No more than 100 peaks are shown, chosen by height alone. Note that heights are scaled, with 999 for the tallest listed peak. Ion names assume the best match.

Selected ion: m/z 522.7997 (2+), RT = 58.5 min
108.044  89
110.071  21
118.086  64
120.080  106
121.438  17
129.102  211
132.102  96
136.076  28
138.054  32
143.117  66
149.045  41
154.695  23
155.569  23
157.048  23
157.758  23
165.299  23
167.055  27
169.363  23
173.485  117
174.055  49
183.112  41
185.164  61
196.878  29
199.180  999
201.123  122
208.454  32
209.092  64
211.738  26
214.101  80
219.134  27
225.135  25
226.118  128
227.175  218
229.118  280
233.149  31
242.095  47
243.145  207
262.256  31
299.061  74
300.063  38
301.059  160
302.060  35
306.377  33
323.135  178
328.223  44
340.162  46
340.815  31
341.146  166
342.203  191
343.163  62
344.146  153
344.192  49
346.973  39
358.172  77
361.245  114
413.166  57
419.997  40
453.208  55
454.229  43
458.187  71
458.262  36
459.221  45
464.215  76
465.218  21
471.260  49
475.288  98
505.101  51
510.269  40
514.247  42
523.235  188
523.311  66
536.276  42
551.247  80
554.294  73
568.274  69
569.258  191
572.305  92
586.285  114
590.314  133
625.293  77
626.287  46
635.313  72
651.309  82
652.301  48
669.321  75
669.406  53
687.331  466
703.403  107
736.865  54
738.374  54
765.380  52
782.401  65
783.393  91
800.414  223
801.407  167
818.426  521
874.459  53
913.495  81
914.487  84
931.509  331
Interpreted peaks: 132.102 [y1 +L]; 233.149 [y2 +T]; 361.245 [y3 +K]; 475.288 [y4 +N]; 590.314 [y5 +D]; 703.403 [y6 +L]; 818.426 [y7 +D]; 931.509 [y8 +L]; 227.175 [b2 +IL]; 342.203 [b3 +D]; 913.495 [b8]; 458.262 [y4-NH3]; 572.305 [y5-H2O]; 800.414 [y7-H2O]; 914.487 [y8-NH3]; 199.180 [a2]; 343.163 [internal-LDN]; 344.146 [internal-DLD]; 344.192 [internal-NKT]; 358.172 [internal-DNK]; 458.187 [internal-DLDN]; 459.221 [internal-DNKT]; 471.260 [internal-LDNK]
Peptide candidates:
1. ILDLDNKTL (confidence 0.99)
Precursor mass error: -1.4 ppm
Matched intensity: 40%
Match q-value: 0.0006
Taxon: Homo sapiens
Measured neutral mass: 1043.585 Da

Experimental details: Source organism: Homo sapiens. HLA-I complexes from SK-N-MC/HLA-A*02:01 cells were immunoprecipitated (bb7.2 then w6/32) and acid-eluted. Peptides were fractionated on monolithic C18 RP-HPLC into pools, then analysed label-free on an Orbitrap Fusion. The sample: run type: fraction series; strain: SK-N-MC expressing HLA-A*02:01; material: cells; health: Ewing sarcoma; treatment: untreated; extract: HLA class I peptides (bb7.2 immunoprecipitation); fraction: 10. The analysis was done without digesting the sample with a protease. Analysis was carried out on Orbitrap Fusion.